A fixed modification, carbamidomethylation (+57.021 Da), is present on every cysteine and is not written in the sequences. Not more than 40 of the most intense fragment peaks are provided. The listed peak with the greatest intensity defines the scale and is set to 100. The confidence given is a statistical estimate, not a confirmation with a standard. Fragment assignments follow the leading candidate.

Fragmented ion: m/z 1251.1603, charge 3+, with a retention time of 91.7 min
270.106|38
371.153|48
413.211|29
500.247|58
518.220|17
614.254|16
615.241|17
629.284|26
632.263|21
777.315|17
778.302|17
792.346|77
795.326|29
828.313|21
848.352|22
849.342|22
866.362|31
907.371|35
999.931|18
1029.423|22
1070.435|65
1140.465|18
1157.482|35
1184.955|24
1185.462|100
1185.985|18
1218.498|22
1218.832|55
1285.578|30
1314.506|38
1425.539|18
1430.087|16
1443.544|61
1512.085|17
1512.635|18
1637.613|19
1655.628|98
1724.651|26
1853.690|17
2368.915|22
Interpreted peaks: 270.106 PGD internal, 371.153 b(4), 413.211 y(3), 500.247 y(4), 518.220 b(5), 614.254 b(6)-H2O, 615.241 b(6)-NH3, 629.284 y(5), 632.263 b(6), 777.315 b(7)-H2O, 778.302 b(7)-NH3, 792.346 y(6), 795.326 b(7), 828.313 y(13)++, 848.352 b(8)-H2O, 849.342 b(8)-NH3, 866.362 b(8), 907.371 y(7), 999.931 b(18)-H3PO4++, 1029.423 b(9), 1070.435 y(8), 1140.465 b(10)-NH3, 1157.482 b(10), 1184.955 y(20)-H3PO4++, 1185.462 y(9), 1218.498 p-H3PO4+++, 1218.832 p-H3PO4+++ iso1, 1285.578 b(11), 1314.506 y(10), 1425.539 y(11)-H2O, 1430.087 y(24)-H3PO4++, 1443.544 y(11), 1637.613 y(13)-H2O, 1655.628 y(13), 1724.651 y(14)-H3PO4, 1853.690 y(15)-H3PO4, 2368.915 y(20)-H3PO4
Peptide call: TPGDFNYAYQKPESTTES[Phospho]PDEEDYDYESHEK 0.95
Elemental formula: C159H220N37O67P; Calculated monoisotopic mass: 3750.4683 Da; Protein's organism: Rattus norvegicus; Observed mass: 3750.459 Da

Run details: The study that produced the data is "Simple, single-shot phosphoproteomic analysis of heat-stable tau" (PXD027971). Species in the dataset: Macaca mulatta and Rattus norvegicus. Digestion of the proteins employed trypsin. Instrument of acquisition: Q Exactive.